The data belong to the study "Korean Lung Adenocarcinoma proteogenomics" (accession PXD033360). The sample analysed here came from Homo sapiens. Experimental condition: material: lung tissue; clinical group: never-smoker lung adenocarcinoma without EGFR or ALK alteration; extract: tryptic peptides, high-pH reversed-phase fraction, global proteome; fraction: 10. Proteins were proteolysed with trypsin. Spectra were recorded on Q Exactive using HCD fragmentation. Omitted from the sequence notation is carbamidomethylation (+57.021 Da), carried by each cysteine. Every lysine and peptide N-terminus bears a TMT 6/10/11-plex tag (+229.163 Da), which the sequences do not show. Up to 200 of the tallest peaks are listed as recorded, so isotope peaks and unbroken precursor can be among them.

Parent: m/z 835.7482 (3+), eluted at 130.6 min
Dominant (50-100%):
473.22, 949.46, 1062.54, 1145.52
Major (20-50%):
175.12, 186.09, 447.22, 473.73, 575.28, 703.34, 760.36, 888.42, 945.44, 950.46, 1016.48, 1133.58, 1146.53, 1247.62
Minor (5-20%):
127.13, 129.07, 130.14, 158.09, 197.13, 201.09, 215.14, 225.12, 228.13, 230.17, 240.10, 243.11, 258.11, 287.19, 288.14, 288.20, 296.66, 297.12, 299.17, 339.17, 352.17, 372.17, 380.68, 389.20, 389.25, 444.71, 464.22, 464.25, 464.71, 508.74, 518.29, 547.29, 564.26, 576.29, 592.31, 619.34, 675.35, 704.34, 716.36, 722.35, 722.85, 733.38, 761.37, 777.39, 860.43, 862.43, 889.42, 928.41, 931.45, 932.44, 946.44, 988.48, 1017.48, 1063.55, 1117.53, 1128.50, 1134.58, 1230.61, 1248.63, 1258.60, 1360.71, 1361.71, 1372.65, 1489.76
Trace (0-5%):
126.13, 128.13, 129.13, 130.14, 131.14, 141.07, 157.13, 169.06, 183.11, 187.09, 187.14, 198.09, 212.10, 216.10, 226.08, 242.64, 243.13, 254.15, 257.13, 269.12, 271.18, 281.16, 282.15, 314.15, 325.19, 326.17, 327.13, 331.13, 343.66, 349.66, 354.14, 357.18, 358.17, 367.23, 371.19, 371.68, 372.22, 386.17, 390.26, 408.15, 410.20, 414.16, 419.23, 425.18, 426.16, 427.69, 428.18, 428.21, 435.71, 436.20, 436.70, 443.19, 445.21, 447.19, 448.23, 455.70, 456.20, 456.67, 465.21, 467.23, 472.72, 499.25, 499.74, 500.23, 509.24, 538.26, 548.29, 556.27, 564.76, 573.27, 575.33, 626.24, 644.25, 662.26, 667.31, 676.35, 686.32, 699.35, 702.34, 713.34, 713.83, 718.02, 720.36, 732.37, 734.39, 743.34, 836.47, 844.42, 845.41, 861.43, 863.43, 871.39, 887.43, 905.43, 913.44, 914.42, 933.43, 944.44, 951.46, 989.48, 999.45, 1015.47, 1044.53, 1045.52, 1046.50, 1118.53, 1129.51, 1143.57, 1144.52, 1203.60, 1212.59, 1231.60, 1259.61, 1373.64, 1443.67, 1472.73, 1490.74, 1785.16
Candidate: GCQQGQGAEINAISENTETLR 99%
Mods: only the fixed ones
Molecular formula: C98[13C]4H170N31[15N]O39S
Calculated mass: 2504.2128 Da
Precursor error: +4.0 ppm
Explained intensity: 71%
Bonds covered: 20 of 20
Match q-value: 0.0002
Organism: Homo sapiens
Peak labels:
175.12	y1
288.20	y2
389.25	y3
518.29	y4
619.34	y5
733.38	y6
862.43	y7
949.46	y8
1062.54	y9
1133.58	y10
1247.62	y11
1360.71	y12
1489.76	y13
287.19	b1
447.22	b2
575.28	b3
703.34	b4
760.36	b5
888.42	b6
945.44	b7
1016.48	b8
1145.52	b9
1258.60	b10
1372.65	b11
158.09	y1-NH3
271.18	y2-NH3
372.22	y3-NH3
716.36	y6-NH3
844.42	y7-H2O
845.41	y7-NH3
931.45	y8-H2O
932.44	y8-NH3
1044.53	y9-H2O
1045.52	y9-NH3
1230.61	y11-NH3
1472.73	y13-NH3
686.32	b4-NH3
743.34	b5-NH3
871.39	b6-NH3
928.41	b7-NH3
999.45	b8-NH3
1128.50	b9-NH3
419.23	a2
547.29	a3
675.35	a4
732.37	a5
860.43	a6
988.48	a8
1117.53	a9
129.07	int. GA
186.09	int. QG
187.14	int. TL-CO
197.13	int. TL-H2O
198.09	int. NT-H2O
201.09	int. AE
215.14	int. TL
216.10	int. NT
225.12	int. EI-H2O
228.13	int. IN
240.10	int. GAE-H2O
243.11	int. GQG
243.13	int. EI
257.13	int. QQ
258.11	int. GAE
299.17	int. INA
314.15	int. QQG
331.13	int. SEN
339.17	int. EIN-H2O
357.18	int. EIN
371.19	int. GAEI
386.17	int. QGAE
428.21	int. AEIN
230.17	cleaved tag
126.13	reporter ion
127.13	reporter ion
128.13	reporter ion
129.13	reporter ion
130.14	reporter ion
130.14	reporter ion
131.14	reporter ion
187.09	int. QG 13C
390.26	y3 13C
448.23	b2 13C
548.29	a3 13C
576.29	b3 13C
676.35	a4 13C
704.34	b4 13C
734.39	y6 13C
761.37	b5 13C
861.43	a6 13C
863.43	y7 13C
889.42	b6 13C
946.44	b7 13C
950.46	y8 13C
951.46	y8 13C2
989.48	a8 13C
1017.48	b8 13C
1063.55	y9 13C
1118.53	a9 13C
1134.58	y10 13C
1146.53	b9 13C
1231.60	y11-NH3 13C
1248.63	y11 13C
1259.61	b10 13C
1361.71	y12 13C
1373.64	b11 13C